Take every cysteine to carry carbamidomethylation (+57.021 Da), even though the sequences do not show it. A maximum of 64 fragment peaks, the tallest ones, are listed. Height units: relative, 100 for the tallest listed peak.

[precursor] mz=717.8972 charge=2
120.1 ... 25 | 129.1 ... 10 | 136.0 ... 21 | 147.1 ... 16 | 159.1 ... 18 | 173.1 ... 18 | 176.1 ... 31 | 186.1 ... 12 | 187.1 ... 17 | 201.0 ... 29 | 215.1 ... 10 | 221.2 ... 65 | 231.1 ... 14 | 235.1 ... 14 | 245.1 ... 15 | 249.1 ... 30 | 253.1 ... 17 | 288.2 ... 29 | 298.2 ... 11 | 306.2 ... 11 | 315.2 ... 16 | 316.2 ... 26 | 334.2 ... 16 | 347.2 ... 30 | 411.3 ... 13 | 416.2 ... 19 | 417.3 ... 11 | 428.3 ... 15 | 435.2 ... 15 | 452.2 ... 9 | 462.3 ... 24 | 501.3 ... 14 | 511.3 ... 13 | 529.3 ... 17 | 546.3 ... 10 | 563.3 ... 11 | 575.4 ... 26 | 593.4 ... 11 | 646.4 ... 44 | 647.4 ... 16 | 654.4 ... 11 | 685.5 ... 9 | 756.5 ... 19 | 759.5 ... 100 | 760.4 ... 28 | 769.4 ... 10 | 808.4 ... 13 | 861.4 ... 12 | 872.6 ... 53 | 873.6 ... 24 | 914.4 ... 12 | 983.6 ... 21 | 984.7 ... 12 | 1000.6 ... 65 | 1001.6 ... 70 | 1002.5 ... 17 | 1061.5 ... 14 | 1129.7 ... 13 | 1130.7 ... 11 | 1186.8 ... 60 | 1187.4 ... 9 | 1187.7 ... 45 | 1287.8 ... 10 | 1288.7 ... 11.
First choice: FTGEQIIALDSLK
Match confidence: 0.99
Cleavages seen: 11 of 12
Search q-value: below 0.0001
Protein: Elongation factor Tu domain 2 protein (Nmar_0961, A9A2E6)
Observed mass: 1433.780 Da
Order taken from the database: S11-L12
Assignments:
759.5	y7
221.2	a2
1000.6	y9
1186.8	y11
872.6	y8
646.4	y6
347.2	y3
249.1	b2
288.2	b3-18
760.4	y7+i
575.4	y5
462.3	y4
873.6	y8+i
983.6	y9-17
647.4	y6+i
147.1	y1
435.2	b4
231.1	b2-18
1129.7	y10
984.7	y9-17+i
1288.7	b12
306.2	b3
1130.7	y10+i
563.3	b5
1287.8	y12
546.3	b5-17
129.1	y1-18

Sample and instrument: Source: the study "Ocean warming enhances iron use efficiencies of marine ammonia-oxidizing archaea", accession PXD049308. Sample source (organism): Nitrosopumilus maritimus SCM1. Digestion was done with trypsin. These spectra were measured on Orbitrap Fusion. Fragments were measured at unit resolution, so match them within 0.5 m/z.